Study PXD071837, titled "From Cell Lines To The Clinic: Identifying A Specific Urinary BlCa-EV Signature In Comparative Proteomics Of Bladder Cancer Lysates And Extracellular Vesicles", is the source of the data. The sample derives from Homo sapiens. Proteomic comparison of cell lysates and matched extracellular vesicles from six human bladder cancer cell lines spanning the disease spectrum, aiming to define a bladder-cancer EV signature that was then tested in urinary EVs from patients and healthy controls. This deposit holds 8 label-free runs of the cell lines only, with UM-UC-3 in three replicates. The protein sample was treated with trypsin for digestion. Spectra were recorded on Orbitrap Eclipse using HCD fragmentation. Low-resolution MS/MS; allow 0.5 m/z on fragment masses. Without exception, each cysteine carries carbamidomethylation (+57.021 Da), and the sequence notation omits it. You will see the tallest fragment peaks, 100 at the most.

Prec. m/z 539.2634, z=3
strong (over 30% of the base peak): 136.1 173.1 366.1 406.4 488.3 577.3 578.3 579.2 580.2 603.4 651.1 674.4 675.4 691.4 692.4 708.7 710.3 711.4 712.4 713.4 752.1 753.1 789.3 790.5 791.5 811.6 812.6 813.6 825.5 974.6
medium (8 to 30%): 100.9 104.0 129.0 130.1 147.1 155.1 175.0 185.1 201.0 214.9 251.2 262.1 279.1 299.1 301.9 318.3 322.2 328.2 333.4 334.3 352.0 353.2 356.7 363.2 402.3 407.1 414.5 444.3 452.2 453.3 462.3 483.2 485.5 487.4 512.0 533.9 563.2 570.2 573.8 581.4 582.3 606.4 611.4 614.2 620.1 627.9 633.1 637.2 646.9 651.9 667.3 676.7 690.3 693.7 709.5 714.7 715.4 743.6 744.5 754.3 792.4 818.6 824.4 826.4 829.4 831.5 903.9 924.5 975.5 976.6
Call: LSDYYYHADLLSR
Assignment confidence: 99%
Could also be: nothing close
Elemental formula: C74H106N18O23; Bonds covered: 8 of 12; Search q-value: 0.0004; Protein match: Oxysterol-binding protein-related protein 5 (OSBPL5, Q9H0X9); Measured neutral mass: 1614.768 Da; Order not shown by the fragments: D9-L11, S12-R13
Identified fragments:
* 136.1 = Y immonium
* 173.1 = a2+
* 262.1 = y2+
* 406.4 = y7++
* 603.4 = y5+
* 651.1 = y10++
* 674.4 = y6+
* 708.7 = y11++
* 752.1 = y12++
* 811.6 = y7+
* 812.6 = y7+ M+1
* 974.6 = y8+
* 975.5 = y8+ M+1